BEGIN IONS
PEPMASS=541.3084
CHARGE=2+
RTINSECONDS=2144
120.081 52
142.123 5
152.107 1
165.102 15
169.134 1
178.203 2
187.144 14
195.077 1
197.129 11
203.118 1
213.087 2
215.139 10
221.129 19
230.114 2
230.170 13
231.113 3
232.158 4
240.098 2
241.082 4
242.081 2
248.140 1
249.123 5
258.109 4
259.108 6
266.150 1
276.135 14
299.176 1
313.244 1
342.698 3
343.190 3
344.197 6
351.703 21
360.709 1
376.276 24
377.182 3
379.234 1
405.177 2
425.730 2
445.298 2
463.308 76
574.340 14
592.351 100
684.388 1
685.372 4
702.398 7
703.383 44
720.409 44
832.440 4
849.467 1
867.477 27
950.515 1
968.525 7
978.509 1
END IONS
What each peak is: y1+ +K[+229.1629] at 376.276; y2+ +S at 463.308; y3+ +E at 592.351; y4+ +Q at 720.409; y4++ at 360.709; y5+ +F at 867.477; y6+ +T at 968.525; b2+ +IT at 215.139; y2-H2O+ at 445.298; y3-H2O+ at 574.340; y4-H2O+ at 702.398; y4-NH3+ at 703.383; y4-H2O++ at 351.703; y5-H2O+ at 849.467; y5-NH3++ at 425.730; y6-H2O+ at 950.515; b2-H2O+ at 197.129; b3-H2O+ at 344.197; a2+ at 187.144; internal TF-CO at 221.129; internal QE-CO at 230.114; internal TF-H2O at 231.113; internal QE-H2O at 240.098; internal FQ-CO at 248.140; internal TF at 249.123; internal QE at 258.109; internal FQ at 276.135; internal TFQ at 377.182; internal FQE at 405.177; F immonium at 120.081; whole tag at 230.170
Possible peptides:
- ITFQESK[+229.1629] (99%)
Precursor mass error: +0.4 ppm
Bond coverage: 6 of 6
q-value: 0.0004
Source protein: Omega-amidase NIT2 (Nit2, Q9JHW2)
Position in protein: 124-130
Taxon: Mus musculus
Precursor neutral mass: 1080.602 Da
Residues whose order the peaks leave open: none

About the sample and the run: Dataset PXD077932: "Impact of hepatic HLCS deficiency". The sample material stems from Mus musculus. The sample: run type: fraction series; material: liver; genotype: Hlcs floxed; time: 24 h fasted; tmt mix: eGFP-injected control and iCre-injected Hlcs liver knockout; fraction: 19. Digest: trypsin. The peptide ions were fragmented by HCD; the mass spectrometer was Orbitrap Fusion Lumos.